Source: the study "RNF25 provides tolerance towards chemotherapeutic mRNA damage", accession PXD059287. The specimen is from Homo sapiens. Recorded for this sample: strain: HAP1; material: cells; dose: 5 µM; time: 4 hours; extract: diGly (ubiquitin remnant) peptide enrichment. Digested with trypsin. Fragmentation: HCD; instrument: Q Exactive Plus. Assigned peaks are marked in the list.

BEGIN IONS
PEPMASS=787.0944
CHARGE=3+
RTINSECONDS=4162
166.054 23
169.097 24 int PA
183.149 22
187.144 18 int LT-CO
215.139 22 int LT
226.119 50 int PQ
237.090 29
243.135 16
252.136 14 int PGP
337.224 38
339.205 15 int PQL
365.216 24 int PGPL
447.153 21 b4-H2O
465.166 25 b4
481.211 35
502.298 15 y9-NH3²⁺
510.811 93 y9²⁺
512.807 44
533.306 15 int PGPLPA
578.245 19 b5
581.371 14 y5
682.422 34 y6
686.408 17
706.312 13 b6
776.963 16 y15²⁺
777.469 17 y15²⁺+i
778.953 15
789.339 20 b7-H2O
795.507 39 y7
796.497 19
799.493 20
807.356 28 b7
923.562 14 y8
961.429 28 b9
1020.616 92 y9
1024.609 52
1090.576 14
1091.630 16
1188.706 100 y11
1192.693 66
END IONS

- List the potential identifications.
  TDTM[+15.9949]IQTPGPLPAPQLTSTVLR[+6.0201], probability 0.99

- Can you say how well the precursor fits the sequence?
  Compared with the calculated m/z (787.0926), the error amounts to +2.3 ppm.

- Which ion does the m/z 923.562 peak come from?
  It is y8 at m/z 923.562: the last 8 residues (QLTSTVLR), charge 1+.

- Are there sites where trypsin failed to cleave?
  None present.